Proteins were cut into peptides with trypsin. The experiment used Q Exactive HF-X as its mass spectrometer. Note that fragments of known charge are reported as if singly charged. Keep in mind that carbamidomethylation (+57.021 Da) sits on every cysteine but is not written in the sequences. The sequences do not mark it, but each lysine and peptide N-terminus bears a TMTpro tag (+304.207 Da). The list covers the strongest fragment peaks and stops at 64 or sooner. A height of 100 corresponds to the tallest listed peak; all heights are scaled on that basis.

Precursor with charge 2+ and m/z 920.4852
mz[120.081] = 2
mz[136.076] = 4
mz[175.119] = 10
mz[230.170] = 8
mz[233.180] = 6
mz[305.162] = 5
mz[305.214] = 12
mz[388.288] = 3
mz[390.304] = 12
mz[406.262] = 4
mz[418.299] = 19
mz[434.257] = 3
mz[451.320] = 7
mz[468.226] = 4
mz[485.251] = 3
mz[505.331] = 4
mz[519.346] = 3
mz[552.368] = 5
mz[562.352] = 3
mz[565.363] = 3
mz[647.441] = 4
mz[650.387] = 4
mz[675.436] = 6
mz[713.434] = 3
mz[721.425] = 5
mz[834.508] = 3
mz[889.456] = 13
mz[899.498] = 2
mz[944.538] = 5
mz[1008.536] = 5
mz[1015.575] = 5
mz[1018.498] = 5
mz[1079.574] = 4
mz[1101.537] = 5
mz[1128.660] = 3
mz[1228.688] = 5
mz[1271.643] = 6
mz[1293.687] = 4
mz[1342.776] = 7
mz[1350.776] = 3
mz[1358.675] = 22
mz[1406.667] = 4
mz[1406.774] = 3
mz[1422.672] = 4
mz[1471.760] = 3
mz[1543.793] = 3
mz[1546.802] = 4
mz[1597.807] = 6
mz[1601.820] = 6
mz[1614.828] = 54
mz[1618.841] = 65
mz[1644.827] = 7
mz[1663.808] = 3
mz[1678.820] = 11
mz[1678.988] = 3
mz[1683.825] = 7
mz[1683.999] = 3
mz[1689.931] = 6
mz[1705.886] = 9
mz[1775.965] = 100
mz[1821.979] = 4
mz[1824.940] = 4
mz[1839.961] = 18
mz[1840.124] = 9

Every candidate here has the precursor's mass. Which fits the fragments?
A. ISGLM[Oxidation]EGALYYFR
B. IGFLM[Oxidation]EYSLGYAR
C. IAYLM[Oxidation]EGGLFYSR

A. Matched b and y ions: 11 for A, 3 for B and 3 for C.

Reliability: 0.99
Fragment matches:
120.081 → F immonium
136.076 → Y immonium
175.119 → y1+
305.162 → y2-NH3+
305.214 → intact tag
390.304 → a1+
418.299 → b1+
468.226 → y3-NH3+
485.251 → y3+
505.331 → b2+
562.352 → b3+
647.441 → a4+
675.436 → b4+
889.456 → y7+
944.538 → b7-CH4SO+
1008.536 → b7+
1015.575 → b8-CH4SO+
1018.498 → y8+
1079.574 → b8+
1101.537 → y9-CH4SO+
1128.660 → b9-CH4SO+
1271.643 → y11-CH4SO+
1358.675 → y12-CH4SO+
1422.672 → y12+
1839.961 → prec+